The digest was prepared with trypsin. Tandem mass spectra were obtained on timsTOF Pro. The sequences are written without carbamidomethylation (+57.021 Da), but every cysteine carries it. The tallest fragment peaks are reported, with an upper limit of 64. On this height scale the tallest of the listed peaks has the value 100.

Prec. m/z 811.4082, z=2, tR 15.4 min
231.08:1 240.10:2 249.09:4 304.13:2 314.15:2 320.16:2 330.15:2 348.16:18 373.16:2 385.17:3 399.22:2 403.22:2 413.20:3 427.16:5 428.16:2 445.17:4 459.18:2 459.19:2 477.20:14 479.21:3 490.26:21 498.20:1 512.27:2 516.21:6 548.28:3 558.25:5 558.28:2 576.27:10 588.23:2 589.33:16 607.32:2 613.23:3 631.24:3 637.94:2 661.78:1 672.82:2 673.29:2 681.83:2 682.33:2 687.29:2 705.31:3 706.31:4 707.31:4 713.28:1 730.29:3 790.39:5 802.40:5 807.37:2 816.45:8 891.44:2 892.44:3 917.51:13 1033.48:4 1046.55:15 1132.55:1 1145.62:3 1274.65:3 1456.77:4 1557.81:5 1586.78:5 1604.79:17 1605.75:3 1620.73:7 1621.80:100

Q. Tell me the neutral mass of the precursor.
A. That works out to 1620.802 Da: (m/z − 1.00728) × 2.

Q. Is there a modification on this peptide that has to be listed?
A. Yes, the peptide bears oxidation on M1.

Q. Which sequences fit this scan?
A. M[Oxidation]TVEVETNIVSVER, high, 99%

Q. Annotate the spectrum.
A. b2-H2O = 231.08, b2 = 249.09, a3 = 320.16, b3-H2O = 330.15, b3 = 348.16, y3 = 403.22, b4-CH4SO = 413.20, b4-H2O = 459.19, b4 = 477.20, y4 = 490.26, b5-CH4SO = 512.27, b5-H2O = 558.25, b5 = 576.27, y5 = 589.33, b6-H2O = 687.29, b6 = 705.31, precursor-H2O++ = 802.40, y7 = 816.45, y8 = 917.51, b9 = 1033.48, y9 = 1046.55, b10 = 1132.55, y10 = 1145.62, y11 = 1274.65, y13-H2O = 1456.77, precursor = 1621.80
Probably co-isolated: EEWADVTETNDALK (2+, m/z 810.87): b3 = 445.17, b4 = 516.21, b5 = 631.24, y7 = 790.39, y8 = 891.44